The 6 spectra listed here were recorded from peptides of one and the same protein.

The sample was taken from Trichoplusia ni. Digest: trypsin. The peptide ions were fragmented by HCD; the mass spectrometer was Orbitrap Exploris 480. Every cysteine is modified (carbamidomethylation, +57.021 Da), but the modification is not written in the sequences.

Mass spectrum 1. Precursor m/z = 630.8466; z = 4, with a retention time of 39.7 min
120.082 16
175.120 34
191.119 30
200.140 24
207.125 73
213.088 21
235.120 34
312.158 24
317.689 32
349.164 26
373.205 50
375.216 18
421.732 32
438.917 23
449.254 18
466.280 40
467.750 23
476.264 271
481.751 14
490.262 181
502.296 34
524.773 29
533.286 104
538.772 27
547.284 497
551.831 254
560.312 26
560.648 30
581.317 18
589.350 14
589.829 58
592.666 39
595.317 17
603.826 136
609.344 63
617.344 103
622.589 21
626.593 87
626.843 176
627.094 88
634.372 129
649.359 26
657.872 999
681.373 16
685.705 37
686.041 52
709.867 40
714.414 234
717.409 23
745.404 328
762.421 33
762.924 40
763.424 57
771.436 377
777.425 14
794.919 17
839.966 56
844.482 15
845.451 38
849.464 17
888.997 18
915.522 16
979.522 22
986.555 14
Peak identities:
| m/z | ion |
|---|---|
| 120.082 | imm. F |
| 175.120 | y1 |
| 191.119 | a2 |
| 207.125 | PH-CO internal |
| 213.088 | PD internal |
| 235.120 | PH internal |
| 312.158 | PDV internal |
| 317.689 | y6++ |
| 349.164 | PHN internal |
| 373.205 | b6++ |
| 375.216 | b3 |
| 421.732 | b7++ |
| 438.917 | y13+++ |
| 449.254 | y4-NH3 |
| 466.280 | y4 |
| 481.751 | b8-NH3++ |
| 490.262 | b8++ |
| 502.296 | y10++ |
| 538.772 | b9-NH3++ |
| 547.284 | b9++ |
| 551.831 | y11++ |
| 560.312 | y16+++ |
| 560.648 | y16+++ M+1 |
| 589.350 | a5 |
| 592.666 | y17+++ |
| 595.317 | b10-NH3++ |
| 603.826 | b10++ |
| 609.344 | y12++ |
| 617.344 | b5 |
| 626.593 | prec-NH3++++ |
| 626.843 | prec-NH3++++ M+1 |
| 627.094 | prec-NH3++++ M+2 |
| 634.372 | y6 |
| 649.359 | y13-NH3++ |
| 657.872 | y13++ |
| 685.705 | b19+++ |
| 686.041 | b19+++ M+1 |
| 709.867 | b12++ |
| 714.414 | y14++ |
| 717.409 | a6 |
| 745.404 | b6 |
| 762.924 | y15-NH3++ |
| 763.424 | y15-NH3++ M+1 |
| 771.436 | y15++ |
| 794.919 | b14++ |
| 839.966 | y16++ |
| 844.482 | y8-NH3 |
| 915.522 | y9-NH3 |
| 979.522 | b8 |
| 986.555 | y10-NH3 |
Likeliest peptide: AFRLEQPHNLPDVAAARPAPPPR
Confidence: 99%
Other contenders: none in contention

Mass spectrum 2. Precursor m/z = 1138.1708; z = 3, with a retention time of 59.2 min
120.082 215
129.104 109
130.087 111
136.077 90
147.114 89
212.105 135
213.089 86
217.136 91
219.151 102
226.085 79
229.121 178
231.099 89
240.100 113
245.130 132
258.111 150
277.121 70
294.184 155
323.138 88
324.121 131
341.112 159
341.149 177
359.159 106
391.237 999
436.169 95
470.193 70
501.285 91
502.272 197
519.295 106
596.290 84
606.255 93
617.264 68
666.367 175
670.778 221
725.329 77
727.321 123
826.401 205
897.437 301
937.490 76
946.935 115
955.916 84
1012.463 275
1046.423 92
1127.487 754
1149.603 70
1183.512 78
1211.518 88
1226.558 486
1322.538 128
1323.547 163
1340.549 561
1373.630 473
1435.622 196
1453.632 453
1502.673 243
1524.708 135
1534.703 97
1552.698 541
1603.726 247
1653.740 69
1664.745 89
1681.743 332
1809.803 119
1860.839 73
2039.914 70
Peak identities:
| m/z | ion |
|---|---|
| 120.082 | imm. F |
| 129.104 | y1-H2O |
| 130.087 | y1-NH3 |
| 136.077 | imm. Y |
| 147.114 | y1 |
| 213.089 | TE-H2O internal |
| 217.136 | PF-CO internal |
| 226.085 | b2-H2O |
| 229.121 | VE internal |
| 231.099 | TE internal |
| 240.100 | EQ-H2O internal |
| 245.130 | PF internal |
| 258.111 | EQ internal |
| 277.121 | FE internal |
| 294.184 | y2 |
| 341.112 | b3-H2O |
| 341.149 | EQT-H2O internal |
| 359.159 | EQT internal |
| 391.237 | y3 |
| 436.169 | CFQ internal |
| 501.285 | y4-H2O |
| 502.272 | y4-NH3 |
| 519.295 | y4 |
| 596.290 | EYRF internal |
| 606.255 | b9++ |
| 666.367 | y5 |
| 670.778 | b10++ |
| 727.321 | b11++ |
| 826.401 | y6 |
| 897.437 | y7 |
| 946.935 | b15-H2O++ |
| 1012.463 | y8 |
| 1046.423 | b8-H2O |
| 1127.487 | y9 |
| 1183.512 | a9 |
| 1211.518 | b9 |
| 1226.558 | y10 |
| 1322.538 | b10-H2O |
| 1323.547 | b10-H2O M+1 |
| 1340.549 | b10 |
| 1373.630 | y11 |
| 1435.622 | b11-H2O |
| 1453.632 | b11 |
| 1502.673 | y12 |
| 1524.708 | a12 |
| 1534.703 | b12-H2O |
| 1552.698 | b12 |
| 1603.726 | y13 |
| 1681.743 | b13 |
| 1809.803 | b14 |
| 1860.839 | y15 |
| 2039.914 | b16 |
Likeliest peptide: ENDEQEYRFEIVEQTEFVDDACFQPFK
Confidence: 99%
Other contenders: none in contention

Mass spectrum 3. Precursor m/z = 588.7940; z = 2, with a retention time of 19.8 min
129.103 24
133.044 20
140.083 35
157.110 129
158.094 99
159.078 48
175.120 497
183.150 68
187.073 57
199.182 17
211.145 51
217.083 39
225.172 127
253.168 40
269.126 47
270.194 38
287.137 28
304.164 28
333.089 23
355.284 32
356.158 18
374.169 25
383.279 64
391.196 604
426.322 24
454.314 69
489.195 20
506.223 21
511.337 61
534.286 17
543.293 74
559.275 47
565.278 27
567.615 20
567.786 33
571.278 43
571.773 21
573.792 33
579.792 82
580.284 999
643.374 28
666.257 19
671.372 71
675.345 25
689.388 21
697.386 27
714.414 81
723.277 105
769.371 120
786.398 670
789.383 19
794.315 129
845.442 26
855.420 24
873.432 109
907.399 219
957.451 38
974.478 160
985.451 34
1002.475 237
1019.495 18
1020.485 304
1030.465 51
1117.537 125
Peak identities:
| m/z | ion |
|---|---|
| 133.044 | imm. C(cam) |
| 157.110 | y1-H2O |
| 158.094 | y1-NH3 |
| 175.120 | y1 |
| 217.083 | SE internal |
| 253.168 | b2-NH3 |
| 270.194 | b2 |
| 287.137 | y2-NH3 |
| 304.164 | y2 |
| 333.089 | GCD internal |
| 355.284 | a3 |
| 374.169 | y3-NH3 |
| 383.279 | b3 |
| 391.196 | y3 |
| 426.322 | a4 |
| 454.314 | b4 |
| 489.195 | y4-NH3 |
| 506.223 | y4 |
| 511.337 | b5 |
| 579.792 | prec-H2O++ |
| 580.284 | prec-NH3++ |
| 643.374 | a6 |
| 666.257 | y5 |
| 671.372 | b6 |
| 723.277 | y6 |
| 769.371 | b7-NH3 |
| 786.398 | b7 |
| 794.315 | y7 |
| 855.420 | b8-H2O |
| 873.432 | b8 |
| 907.399 | y8 |
| 974.478 | a9 |
| 985.451 | b9-NH3 |
| 1002.475 | b9 |
| 1020.485 | y9 |
Likeliest peptide: RLLAGCDSER
Confidence: 99%
Other contenders: none in contention

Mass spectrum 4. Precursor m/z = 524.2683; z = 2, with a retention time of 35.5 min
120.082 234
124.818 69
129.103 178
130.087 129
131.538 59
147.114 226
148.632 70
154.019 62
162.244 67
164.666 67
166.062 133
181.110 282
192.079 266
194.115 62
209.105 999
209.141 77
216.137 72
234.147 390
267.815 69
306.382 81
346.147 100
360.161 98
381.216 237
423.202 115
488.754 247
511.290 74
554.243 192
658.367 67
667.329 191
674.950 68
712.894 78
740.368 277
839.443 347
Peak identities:
| m/z | ion |
|---|---|
| 120.082 | imm. F |
| 129.103 | y1-H2O |
| 130.087 | y1-NH3 |
| 147.114 | y1 |
| 181.110 | a2 |
| 209.105 | b2 |
| 216.137 | y2-H2O |
| 234.147 | y2 |
| 346.147 | VDM internal |
| 360.161 | DML internal |
| 381.216 | y3 |
| 423.202 | b4 |
| 488.754 | y8++ |
| 554.243 | b5 |
| 667.329 | b6 |
| 740.368 | y6 |
| 839.443 | y7 |
Likeliest peptide: AHVDMLFSK
Confidence: 99%
Other contenders: none in contention

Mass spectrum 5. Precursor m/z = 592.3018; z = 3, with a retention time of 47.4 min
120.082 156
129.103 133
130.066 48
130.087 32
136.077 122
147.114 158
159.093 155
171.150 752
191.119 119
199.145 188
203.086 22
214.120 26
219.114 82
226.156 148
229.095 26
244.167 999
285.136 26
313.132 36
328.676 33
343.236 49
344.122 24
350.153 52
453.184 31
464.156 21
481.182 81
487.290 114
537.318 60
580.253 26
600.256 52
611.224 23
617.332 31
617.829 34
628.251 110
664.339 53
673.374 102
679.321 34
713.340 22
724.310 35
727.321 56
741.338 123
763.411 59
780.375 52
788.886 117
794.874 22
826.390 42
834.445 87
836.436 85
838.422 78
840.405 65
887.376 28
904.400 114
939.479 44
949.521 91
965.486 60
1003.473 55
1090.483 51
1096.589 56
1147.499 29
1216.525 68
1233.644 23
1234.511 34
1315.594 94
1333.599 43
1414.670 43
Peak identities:
| m/z | ion |
|---|---|
| 120.082 | imm. F |
| 129.103 | y1-H2O |
| 130.087 | y1-NH3 |
| 136.077 | imm. Y |
| 147.114 | y1 |
| 159.093 | imm. W |
| 171.150 | a2 |
| 199.145 | b2 |
| 214.120 | VN internal |
| 226.156 | y2-H2O |
| 229.095 | NN internal |
| 244.167 | y2 |
| 285.136 | HF internal |
| 328.676 | y6-NH3++ |
| 343.236 | y3 |
| 344.122 | NND internal |
| 350.153 | YW internal |
| 481.182 | NNDH internal |
| 487.290 | y5 |
| 617.332 | y10++ |
| 617.829 | y10++ M+1 |
| 673.374 | y6 |
| 679.321 | b6 |
| 780.375 | y13-NH3++ |
| 788.886 | y13++ |
| 826.390 | b7 |
| 836.436 | y7 |
| 838.422 | y14++ |
| 939.479 | b8 |
| 949.521 | y8 |
| 1096.589 | y9 |
| 1233.644 | y10 |
| 1414.670 | b12-H2O |
Likeliest peptide: VVNNDHFLYWGSVPK
Confidence: 99%
Other contenders: none in contention

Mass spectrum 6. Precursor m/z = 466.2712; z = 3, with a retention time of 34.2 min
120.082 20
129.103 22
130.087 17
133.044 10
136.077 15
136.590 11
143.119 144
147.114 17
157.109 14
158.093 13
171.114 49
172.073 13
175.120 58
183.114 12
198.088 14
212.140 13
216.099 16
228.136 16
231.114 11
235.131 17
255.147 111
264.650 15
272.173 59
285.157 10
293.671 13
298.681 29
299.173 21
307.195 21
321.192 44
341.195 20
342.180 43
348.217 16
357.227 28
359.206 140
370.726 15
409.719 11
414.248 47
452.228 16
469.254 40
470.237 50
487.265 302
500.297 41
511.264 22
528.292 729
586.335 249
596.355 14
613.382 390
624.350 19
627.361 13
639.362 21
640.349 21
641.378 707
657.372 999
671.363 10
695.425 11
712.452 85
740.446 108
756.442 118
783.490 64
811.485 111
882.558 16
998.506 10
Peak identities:
| m/z | ion |
|---|---|
| 136.590 | y2++ |
| 143.119 | LG-CO internal |
| 157.109 | y1-H2O |
| 158.093 | y1-NH3 |
| 171.114 | LG internal |
| 172.073 | GN internal |
| 175.120 | y1 |
| 198.088 | QS-H2O internal |
| 216.099 | QS internal |
| 228.136 | NL internal |
| 235.131 | y4-H2O++ |
| 255.147 | y2-NH3 |
| 264.650 | b5++ |
| 272.173 | y2 |
| 285.157 | y5-NH3++ |
| 293.671 | y5++ |
| 299.173 | AVQ internal |
| 321.192 | b6++ |
| 341.195 | y3-H2O |
| 342.180 | y3-NH3 |
| 357.227 | b3 |
| 359.206 | y3 |
| 370.726 | b7++ |
| 414.248 | b4 |
| 469.254 | y4-H2O |
| 470.237 | y4-NH3 |
| 487.265 | y4 |
| 500.297 | a5 |
| 511.264 | b5-NH3 |
| 528.292 | b5 |
| 586.335 | y5 |
| 613.382 | a6 |
| 624.350 | b6-NH3 |
| 639.362 | y6-H2O |
| 640.349 | y6-NH3 |
| 641.378 | b6 |
| 657.372 | y6 |
| 712.452 | a7 |
| 740.446 | b7 |
| 756.442 | y7 |
| 783.490 | a8 |
| 811.485 | b8 |
Likeliest peptide: RSLGNLVAVQSPR
Confidence: 99%
Other contenders: none in contention

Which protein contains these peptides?
Rho GTPase-activating protein 190 isoform X1 (LOC113498072, A0A7E5VZJ4).